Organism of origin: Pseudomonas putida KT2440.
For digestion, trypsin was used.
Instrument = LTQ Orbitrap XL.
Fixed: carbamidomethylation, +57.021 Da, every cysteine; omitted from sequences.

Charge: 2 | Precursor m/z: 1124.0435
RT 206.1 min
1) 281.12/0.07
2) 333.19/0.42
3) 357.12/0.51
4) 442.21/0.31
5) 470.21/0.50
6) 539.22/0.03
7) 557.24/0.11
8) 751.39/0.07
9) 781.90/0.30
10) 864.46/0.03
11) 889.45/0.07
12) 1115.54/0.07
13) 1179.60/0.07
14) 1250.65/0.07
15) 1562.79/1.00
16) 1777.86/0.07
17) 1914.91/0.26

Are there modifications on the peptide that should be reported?
Yes. What should be reported: cyclisation to pyroglutamate on the N-terminus.

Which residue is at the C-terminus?
K (lysine).

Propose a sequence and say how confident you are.
1. (pyro)-QNMISQPSQASEVIFRDWK 0.99

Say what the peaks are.
y13	1562.79
b3	357.12
b4	470.21
y2	333.19
a4	442.21
y13++	781.90
b17	1914.91
b5	557.24
y5	751.39
y10	1250.65
p-NH3++	1115.54
y15	1777.86
y9	1179.60
y15++	889.45
y6	864.46
b5-H2O	539.22

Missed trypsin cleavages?
Missed sites: 1, after R16.

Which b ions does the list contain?
b3, b4, b5 and b17.

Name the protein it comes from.
Tol-Pal system protein TolB (tolB, P0A173), residues 75 to 93.

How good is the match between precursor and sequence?
That is an error of -2.9 ppm, since the calculated m/z is 1124.0468.